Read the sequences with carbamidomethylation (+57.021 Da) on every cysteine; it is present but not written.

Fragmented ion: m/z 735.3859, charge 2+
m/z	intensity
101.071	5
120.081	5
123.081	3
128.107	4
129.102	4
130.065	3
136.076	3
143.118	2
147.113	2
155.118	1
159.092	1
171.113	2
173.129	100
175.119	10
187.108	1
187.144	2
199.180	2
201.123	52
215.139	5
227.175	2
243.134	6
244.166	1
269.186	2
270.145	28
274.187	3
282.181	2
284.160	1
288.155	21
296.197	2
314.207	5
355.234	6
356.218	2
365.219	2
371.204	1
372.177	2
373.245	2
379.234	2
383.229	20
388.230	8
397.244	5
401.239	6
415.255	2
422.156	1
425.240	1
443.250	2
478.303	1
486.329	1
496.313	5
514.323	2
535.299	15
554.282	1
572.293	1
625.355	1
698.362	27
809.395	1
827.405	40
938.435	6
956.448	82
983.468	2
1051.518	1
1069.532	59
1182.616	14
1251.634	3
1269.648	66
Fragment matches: 175.119 -> y1+ +R | 274.187 -> y2+ +V | 388.230 -> y3+ +N | 535.299 -> y4+ +F | 698.362 -> y5+ +Y | 827.405 -> y6+ +E | 956.448 -> y7+ +E | 1069.532 -> y8+ +L | 1182.616 -> y9+ +L | 1269.648 -> y10+ +S | 201.123 -> b2+ +TV | 288.155 -> b3+ +S | 401.239 -> b4+ +L | 514.323 -> b5+ +L | 371.204 -> y3-NH3+ | 809.395 -> y6-H2O+ | 938.435 -> y7-H2O+ | 1051.518 -> y8-H2O+ | 1251.634 -> y10-H2O+ | 270.145 -> b3-H2O+ | 383.229 -> b4-H2O+ | 496.313 -> b5-H2O+ | 625.355 -> b6-H2O+ | 173.129 -> a2+ | 373.245 -> a4+ | 486.329 -> a5+ | 187.108 -> internal-VS | 199.180 -> internal-LL-CO | 215.139 -> internal-LE-CO | 227.175 -> internal-LL | 243.134 -> internal-LE | 296.197 -> internal-SLL-H2O | 314.207 -> internal-SLL | 356.218 -> internal-LLE | 372.177 -> internal-LEE | 422.156 -> internal-EEY | 443.250 -> internal-SLLE | 120.081 -> imm. F | 136.076 -> imm. Y
Possible identities:
  TVSLLEEYFNVR	0.99
Calculated mass: 1468.7562 Da
Mass error: +0.7 ppm
Intensity explained: 91%
Bonds covered: 10 of 11
Measured neutral mass: 1468.757 Da
Residues the ladder does not order: T1-V2

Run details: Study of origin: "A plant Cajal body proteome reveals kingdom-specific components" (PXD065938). The sample was taken from Nicotiana benthamiana. Proteolysis: trypsin. Note that fragments of known charge are reported as if singly charged.